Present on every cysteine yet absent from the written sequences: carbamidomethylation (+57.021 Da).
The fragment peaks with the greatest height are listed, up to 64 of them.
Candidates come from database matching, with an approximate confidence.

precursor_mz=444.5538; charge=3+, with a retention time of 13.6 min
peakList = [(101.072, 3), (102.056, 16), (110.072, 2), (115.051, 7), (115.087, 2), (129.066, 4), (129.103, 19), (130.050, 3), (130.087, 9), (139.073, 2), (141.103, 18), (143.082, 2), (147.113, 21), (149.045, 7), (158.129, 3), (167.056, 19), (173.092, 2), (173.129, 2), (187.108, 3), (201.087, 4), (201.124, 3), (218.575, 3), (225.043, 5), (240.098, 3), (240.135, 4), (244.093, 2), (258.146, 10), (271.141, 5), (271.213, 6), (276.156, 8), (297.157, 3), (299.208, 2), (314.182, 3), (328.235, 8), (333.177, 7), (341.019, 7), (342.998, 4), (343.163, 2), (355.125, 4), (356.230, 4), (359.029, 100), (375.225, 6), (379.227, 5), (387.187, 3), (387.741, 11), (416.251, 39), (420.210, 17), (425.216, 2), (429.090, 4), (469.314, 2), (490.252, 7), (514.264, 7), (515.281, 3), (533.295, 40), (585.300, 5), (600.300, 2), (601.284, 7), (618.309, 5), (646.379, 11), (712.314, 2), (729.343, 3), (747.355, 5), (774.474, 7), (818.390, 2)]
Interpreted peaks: 147.11 y(1)+ | 276.16 y(2)+ | 375.23 y(3)+ | 490.25 y(4)+ | 618.31 y(5)+ | 747.36 y(6)+ | 818.39 y(7)+ | 314.18 b(2)+ | 514.26 b(4)+ | 585.30 b(5)+ | 129.10 y(1)-H2O+ | 130.09 y(1)-NH3+ | 258.15 y(2)-H2O+ | 600.30 y(5)-H2O+ | 601.28 y(5)-NH3+ | 729.34 y(6)-H2O+ | 297.16 b(2)-NH3+ | 425.22 b(3)-H2O+ | 101.07 immonium Q | 102.06 immonium E
Putative peptide: AK(+114.04)EAAEQDVEK 99%
Molecular formula: C54H90N16O23 | Calculated mass: 1330.6365 Da | Error: +2.3 ppm | Intensity explained: 27% | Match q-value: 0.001 | From protein: Large ribosomal subunit protein eL13 (RPL13, P26373) | Neutral mass: 1330.640 Da | Order taken from the database: A1-K2, E3-A4

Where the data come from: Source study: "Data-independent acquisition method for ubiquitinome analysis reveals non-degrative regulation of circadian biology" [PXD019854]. The sample was sourced from Homo sapiens. Recorded for this sample: strain: U2OS; material: cells; treatment: MG132 (proteasome inhibitor); dose: 10 µM; time: 4 h; medium: DMEM with 10% fetal bovine serum; extract: diGly (K-ε-GG) antibody enrichment; fraction: pool P2. Enzyme used for proteolysis: trypsin. Spectra were acquired by HCD fragmentation; the instrument was Q Exactive.